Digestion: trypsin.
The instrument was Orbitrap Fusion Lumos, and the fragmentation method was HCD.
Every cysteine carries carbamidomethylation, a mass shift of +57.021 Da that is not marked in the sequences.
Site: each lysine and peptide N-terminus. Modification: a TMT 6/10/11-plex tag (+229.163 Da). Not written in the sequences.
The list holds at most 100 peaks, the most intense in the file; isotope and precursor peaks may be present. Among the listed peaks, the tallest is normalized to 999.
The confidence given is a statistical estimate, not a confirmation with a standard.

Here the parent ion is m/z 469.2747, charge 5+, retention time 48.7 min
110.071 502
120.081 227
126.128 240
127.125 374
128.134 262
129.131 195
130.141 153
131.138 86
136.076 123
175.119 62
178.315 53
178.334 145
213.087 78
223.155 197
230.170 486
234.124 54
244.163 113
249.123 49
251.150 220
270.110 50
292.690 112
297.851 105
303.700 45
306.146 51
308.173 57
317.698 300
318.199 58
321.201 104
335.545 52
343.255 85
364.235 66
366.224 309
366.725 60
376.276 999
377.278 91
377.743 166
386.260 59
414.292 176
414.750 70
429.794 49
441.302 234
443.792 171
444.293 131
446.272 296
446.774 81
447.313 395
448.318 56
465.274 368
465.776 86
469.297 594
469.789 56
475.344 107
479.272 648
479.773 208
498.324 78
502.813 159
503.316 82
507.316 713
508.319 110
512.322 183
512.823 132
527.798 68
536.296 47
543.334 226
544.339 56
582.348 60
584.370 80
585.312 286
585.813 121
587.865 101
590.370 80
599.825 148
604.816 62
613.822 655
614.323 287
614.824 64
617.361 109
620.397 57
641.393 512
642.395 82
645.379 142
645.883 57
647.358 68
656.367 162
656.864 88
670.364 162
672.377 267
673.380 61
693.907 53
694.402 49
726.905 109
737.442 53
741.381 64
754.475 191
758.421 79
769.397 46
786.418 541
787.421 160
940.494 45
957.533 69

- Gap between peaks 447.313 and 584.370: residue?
  Peak-to-peak difference 137.057; matches histidine (H), residue mass 137.059.

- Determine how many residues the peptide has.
  It contains 17 residues.

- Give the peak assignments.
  {"110.071": "imm. H", "120.081": "imm. F", "126.128": "reporter ion", "127.125": "reporter ion", "128.134": "reporter ion", "129.131": "reporter ion", "130.141": "reporter ion", "131.138": "reporter ion", "223.155": "internal-LH-28", "230.170": "whole tag", "244.163": "b2(2+)", "251.150": "internal-LH", "292.690": "y3(2+)", "297.851": "y6(3+)", "308.173": "internal-HIG", "317.698": "b3(2+)", "318.199": "b3(2+) isotope", "321.201": "y4(2+)", "335.545": "y7(3+)", "364.235": "internal-ILH", "366.224": "b4(2+)", "366.725": "b4(2+) isotope", "376.276": "y1", "377.278": "y1 isotope", "377.743": "y5(2+)", "414.750": "b5(2+)", "446.272": "y6(2+)", "446.774": "y6(2+) isotope", "447.313": "y2", "448.318": "y2 isotope", "479.272": "b6(2+)", "479.773": "b6(2+) isotope", "502.813": "y7(2+)", "503.316": "y7(2+) isotope", "527.798": "b7(2+)", "584.370": "y3", "587.865": "y9(2+)", "604.816": "b9-17(2+)", "617.361": "b3-17", "641.393": "y4", "642.395": "y4 isotope", "656.367": "b16(3+)", "754.475": "y5", "957.533": "b6"}

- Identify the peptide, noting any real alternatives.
  TRFPPEPNGILHIGHAK
Confidence: very high, 99%

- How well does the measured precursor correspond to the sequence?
  Calc. m/z 469.2758, error -2.3 ppm.

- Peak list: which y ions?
  y1, y2, y3, y4, y5, y6, y7 and y9.

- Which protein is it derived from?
  Glutamine--tRNA ligase (QARS1, P47897), residues 266 to 282.

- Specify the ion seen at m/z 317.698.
  m/z 317.698 = b3(2+); the first 3 residues (TRF), charge 2+.